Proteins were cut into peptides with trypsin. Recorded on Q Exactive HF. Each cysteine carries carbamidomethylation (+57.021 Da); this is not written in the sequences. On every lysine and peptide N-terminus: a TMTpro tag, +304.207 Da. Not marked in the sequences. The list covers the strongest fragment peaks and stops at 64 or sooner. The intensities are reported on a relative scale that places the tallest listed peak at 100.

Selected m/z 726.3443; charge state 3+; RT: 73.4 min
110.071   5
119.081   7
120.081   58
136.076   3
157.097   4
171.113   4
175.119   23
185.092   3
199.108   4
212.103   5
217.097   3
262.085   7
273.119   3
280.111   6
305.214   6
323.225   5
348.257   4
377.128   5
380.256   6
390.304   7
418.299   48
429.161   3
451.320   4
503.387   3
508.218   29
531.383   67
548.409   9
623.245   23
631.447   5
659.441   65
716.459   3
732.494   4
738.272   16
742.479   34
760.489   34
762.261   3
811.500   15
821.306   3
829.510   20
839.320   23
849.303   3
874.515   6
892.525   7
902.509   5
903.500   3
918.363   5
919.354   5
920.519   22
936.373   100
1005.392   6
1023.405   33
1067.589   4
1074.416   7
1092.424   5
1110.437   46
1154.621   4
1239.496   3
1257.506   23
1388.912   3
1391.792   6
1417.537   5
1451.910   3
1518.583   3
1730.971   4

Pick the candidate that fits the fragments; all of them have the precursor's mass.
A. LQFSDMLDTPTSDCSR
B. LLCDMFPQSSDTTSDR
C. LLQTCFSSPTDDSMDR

(C)
Matches (b and y ions) = 2 for A, 3 for B and 18 for C.

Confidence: 0.99
Annotated peaks:
936.373	y8
531.383	b2
659.441	b3
120.081	Imm-F
418.299	b1
1110.437	y10
760.489	b4
742.479	b4-H2O
1023.405	y9
508.218	y4
175.119	y1
839.320	y7
1257.506	y11
623.245	y5
920.519	b5
738.272	y6
390.304	a1
892.525	a5
262.085	int TC
1005.392	y9-H2O
305.214	whole tag
1092.424	y10-H2O
631.447	a3
1417.537	y12
919.354	y8-NH3
902.509	b5-H2O
918.363	y8-H2O
732.494	a4
1154.621	b7
199.108	int PT
171.113	int PT-CO
1067.589	b6
157.097	int SP-CO
429.161	int PTDD
1239.496	y11-H2O
1518.583	y13
185.092	int SP
273.119	y2-NH3
821.306	y7-H2O
903.500	b5-NH3
503.387	a2